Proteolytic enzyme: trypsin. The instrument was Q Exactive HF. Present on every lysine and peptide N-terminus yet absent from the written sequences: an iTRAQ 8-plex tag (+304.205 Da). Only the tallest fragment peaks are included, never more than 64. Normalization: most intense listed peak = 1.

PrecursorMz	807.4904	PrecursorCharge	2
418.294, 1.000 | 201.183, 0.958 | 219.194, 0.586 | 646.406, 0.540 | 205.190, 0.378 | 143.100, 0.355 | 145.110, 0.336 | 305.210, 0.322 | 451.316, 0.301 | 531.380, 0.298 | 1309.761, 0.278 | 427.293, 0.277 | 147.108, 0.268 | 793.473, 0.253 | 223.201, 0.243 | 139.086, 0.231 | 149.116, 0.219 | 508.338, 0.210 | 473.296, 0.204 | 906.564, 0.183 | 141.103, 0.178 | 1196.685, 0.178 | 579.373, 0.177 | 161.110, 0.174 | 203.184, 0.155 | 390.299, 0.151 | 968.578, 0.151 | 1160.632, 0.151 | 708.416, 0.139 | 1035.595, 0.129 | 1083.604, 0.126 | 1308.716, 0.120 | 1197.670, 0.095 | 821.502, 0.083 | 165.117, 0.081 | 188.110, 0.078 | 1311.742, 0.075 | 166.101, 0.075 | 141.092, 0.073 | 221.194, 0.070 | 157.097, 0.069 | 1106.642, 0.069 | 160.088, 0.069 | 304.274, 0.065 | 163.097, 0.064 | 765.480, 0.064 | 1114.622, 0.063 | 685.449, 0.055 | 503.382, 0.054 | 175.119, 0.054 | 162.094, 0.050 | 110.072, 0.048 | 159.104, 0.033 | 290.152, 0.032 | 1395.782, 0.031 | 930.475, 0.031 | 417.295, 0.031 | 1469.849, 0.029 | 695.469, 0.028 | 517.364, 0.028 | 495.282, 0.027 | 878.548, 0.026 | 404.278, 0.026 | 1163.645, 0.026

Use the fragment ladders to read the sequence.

Precursor at m/z 807.4904 and 2+, hence neutral mass 1612.966 Da.

The y series is read from the C-terminus and starts from water plus a proton (19.018):
y1 451.316: +432.298 = K(+304.21)
y2 508.338: +57.022 = G
y3 579.373: +71.035 = A
y4 708.416: +129.043 = E
y5 821.502: +113.086 = L/I
y6 968.578: +147.076 = F
y7 1083.604: +115.026 = D
y8 1196.685: +113.081 = L/I
Delta (MH+ - last y): 417.29 = L/I with the terminal +304.21

The b series goes from the N-terminus, and its starting value is a proton (1.007):
b1 418.294: +417.287 = L/I with the terminal +304.21
b2 531.380: +113.086 = L/I
b3 646.406: +115.026 = D
b4 793.473: +147.067 = F
b5 906.564: +113.091 = L/I
b6 1035.595: +129.031 = E
b7 1106.642: +71.047 = A
b8 1163.645: +57.003 = G
From the last b ion to the whole peptide (MH+, less water): 432.32 = K(+304.21)

The matched peptide reads LIDFLEAGK and has a calculated mass of 1612.965 Da. The masses do not tell L from I, so that choice is not read from the ladders.

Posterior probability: 0.99
Matched peaks:
418.294	b(1)
646.406	b(3)
305.210	intact tag
451.316	y(1)
531.380	b(2)
793.473	b(4)
508.338	y(2)
906.564	b(5)
1196.685	y(8)
579.373	y(3)
390.299	a(1)
968.578	y(6)
708.416	y(4)
1035.595	b(6)
1083.604	y(7)
821.502	y(5)
1106.642	b(7)
765.480	a(4)
503.382	a(2)
1163.645	b(8)